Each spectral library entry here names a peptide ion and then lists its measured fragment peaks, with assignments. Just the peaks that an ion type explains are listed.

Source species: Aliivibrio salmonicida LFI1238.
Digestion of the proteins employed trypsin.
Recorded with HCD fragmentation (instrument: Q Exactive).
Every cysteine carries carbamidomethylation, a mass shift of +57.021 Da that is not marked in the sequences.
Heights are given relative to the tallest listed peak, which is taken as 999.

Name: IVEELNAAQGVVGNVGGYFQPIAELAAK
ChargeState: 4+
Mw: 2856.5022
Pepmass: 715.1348
mz: [211.1439, 213.1595, 214.1186, 218.1497, 229.1180, 259.0921, 271.1397, 276.1339, 278.1133, 282.1809, 289.1866, 314.1711, 358.1606, 368.1570, 370.2078, 372.1765, 385.2078, 402.2706, 406.7468, 411.2247, 461.7708, 471.2443, 524.3080, 531.3136, 584.3287, 595.3455, 602.3506, 698.3709, 769.4084, 812.4866, 840.4433, 923.5192, 940.5453, 1025.5261, 1087.6141, 1124.5950, 1307.7003, 1364.7228]
RelativeIntensity: [121, 238, 63, 94, 65, 65, 207, 178, 101, 77, 98, 70, 61, 63, 85, 52, 98, 136, 181, 146, 62, 115, 101, 92, 67, 113, 282, 90, 150, 999, 71, 124, 105, 186, 138, 64, 52, 135]
ion: ["int(PI)", "b2", "int(NV)", "y2", "int(VE)", "int(EE)", "int(AAQ)", "int(FQ)", "int(GGY)", "int(PIA)", "y3", "int(IAE)", "int(VEE)", "int(GYF)", "int(LNAA)", "int(EEL)", "int(AELA)", "y4", "y8(2+)", "int(PIAE)", "y9-H2O(2+)", "b4", "int(PIAEL)", "y5", "b5", "int(PIAELA)", "y6", "b6", "b7", "y8", "b8", "y9-NH3", "y9", "b10", "y10", "b11", "y12", "y13"]
Estimated probability: 0.99

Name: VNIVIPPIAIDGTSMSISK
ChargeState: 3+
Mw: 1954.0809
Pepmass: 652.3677
mz: [147.1127, 186.1236, 197.0921, 214.1184, 234.1446, 282.1810, 308.1963, 327.2025, 347.2283, 379.2338, 426.2704, 434.2615, 440.2868, 492.3183, 539.3552, 565.3018, 607.3437, 636.4082, 699.8680, 708.8737, 810.4028, 925.4283, 1038.5171, 1109.5482]
RelativeIntensity: [359, 146, 118, 999, 371, 244, 257, 826, 159, 472, 392, 200, 215, 137, 414, 111, 308, 159, 172, 420, 397, 532, 126, 180]
ion: ["y1", "a2", "b2-NH3", "b2", "y2", "int(PIA)", "int(IPP)", "b3", "y3", "int(PPIA)", "b4", "y4", "int(NIVI)", "int(PPIAI)", "b5", "y5", "int(PPIAID)", "b6", "y14-H2O(2+)", "y14(2+)", "y8", "y9", "y10", "y11"]
Estimated probability: 0.99